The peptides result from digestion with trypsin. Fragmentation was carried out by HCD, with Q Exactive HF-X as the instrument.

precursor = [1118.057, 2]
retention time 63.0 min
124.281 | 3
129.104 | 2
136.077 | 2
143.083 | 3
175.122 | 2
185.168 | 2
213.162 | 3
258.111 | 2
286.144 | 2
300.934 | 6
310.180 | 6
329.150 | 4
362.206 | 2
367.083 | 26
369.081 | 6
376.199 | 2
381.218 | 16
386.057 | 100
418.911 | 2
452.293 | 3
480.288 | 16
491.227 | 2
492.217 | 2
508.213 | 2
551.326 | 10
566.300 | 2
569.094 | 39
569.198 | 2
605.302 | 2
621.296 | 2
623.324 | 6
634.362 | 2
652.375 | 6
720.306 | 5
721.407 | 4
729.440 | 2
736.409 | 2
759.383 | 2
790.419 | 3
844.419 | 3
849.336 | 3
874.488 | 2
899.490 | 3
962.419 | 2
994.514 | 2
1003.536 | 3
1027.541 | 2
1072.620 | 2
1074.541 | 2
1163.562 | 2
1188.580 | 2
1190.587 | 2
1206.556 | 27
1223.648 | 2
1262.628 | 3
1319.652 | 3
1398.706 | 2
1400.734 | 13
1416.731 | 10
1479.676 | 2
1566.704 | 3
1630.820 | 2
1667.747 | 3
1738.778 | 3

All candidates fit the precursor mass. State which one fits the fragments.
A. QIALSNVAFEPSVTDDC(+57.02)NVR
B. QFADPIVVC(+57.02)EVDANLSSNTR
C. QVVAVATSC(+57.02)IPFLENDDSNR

Result: C, QVVAVATSC(+57.02)IPFLENDDSNR. Matched ions (b and y): 1 for A, 1 for B and 10 for C.

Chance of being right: 99%
Interpreted peaks:
175.122	y1
310.180	b3-NH3
376.199	y3
381.218	b4-NH3
480.288	b5-NH3
491.227	y4
551.326	b6-NH3
652.375	b7-NH3
720.306	y6
849.336	y7
962.419	y8
1206.556	y10
1319.652	y11
1479.676	y12
1566.704	y13
1667.747	y14
1738.778	y15